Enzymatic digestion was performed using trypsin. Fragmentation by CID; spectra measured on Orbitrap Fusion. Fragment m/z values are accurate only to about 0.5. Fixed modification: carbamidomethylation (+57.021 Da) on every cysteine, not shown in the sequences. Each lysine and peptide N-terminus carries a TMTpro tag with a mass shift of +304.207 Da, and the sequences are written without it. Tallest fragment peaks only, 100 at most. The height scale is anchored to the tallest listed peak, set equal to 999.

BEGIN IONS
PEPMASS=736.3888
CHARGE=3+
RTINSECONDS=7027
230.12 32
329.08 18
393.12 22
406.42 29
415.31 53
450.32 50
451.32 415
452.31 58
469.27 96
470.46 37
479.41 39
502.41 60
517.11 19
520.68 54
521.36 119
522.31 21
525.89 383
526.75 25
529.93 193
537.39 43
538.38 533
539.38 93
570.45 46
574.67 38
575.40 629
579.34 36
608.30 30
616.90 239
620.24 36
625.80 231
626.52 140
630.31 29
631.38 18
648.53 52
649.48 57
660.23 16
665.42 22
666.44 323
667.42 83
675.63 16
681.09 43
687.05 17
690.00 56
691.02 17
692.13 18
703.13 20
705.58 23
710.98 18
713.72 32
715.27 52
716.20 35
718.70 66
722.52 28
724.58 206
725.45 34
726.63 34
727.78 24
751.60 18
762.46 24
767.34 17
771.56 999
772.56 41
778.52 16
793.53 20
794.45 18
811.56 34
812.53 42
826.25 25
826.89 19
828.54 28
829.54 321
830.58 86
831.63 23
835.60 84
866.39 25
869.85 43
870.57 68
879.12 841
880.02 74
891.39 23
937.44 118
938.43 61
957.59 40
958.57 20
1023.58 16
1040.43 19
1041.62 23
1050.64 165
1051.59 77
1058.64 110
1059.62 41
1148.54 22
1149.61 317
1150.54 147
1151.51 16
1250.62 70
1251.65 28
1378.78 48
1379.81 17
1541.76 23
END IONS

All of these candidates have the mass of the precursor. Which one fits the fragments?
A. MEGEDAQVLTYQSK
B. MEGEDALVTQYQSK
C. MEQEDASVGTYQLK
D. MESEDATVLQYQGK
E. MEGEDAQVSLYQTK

B - MEGEDALVTQYQSK.

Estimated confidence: almost certain
Labelled peaks: 771.56 b11^2 | 879.12 b13^2 | 575.40 b8^2 | 538.38 y2 | 451.32 y1 | 525.89 b7^2 | 666.44 y3 | 829.54 y4 | 1149.61 b8 | 616.90 b9-H2O^2 | 625.80 b9^2 | 529.93 y6^2 | 1050.64 b7 | 1150.54 b8 13C | 521.36 y2-NH3 | 937.44 b6 | 1058.64 y6 | 469.27 b6^2 | 539.38 y2 13C | 830.58 y4 13C | 835.60 b12^2 | 667.42 y3 13C | 1051.59 b7 13C | 1250.62 b9 | 938.43 b6 13C | 452.31 y1 13C | 649.48 y3-NH3 | 690.00 b10^2 | 415.31 y4^2 | 1378.78 b10 | 537.39 a2 | 812.53 y4-NH3 | 1059.62 y6 13C | 957.59 y5 | 479.41 y5^2 | 579.34 y7^2 | 811.56 y4-H2O | 1251.65 b9 13C | 866.39 b5 | 1541.76 b11 | 1041.62 y6-NH3 | 522.31 y2-NH3 13C | 793.53 y11^2 | 958.57 y5 13C | 1379.81 b10 13C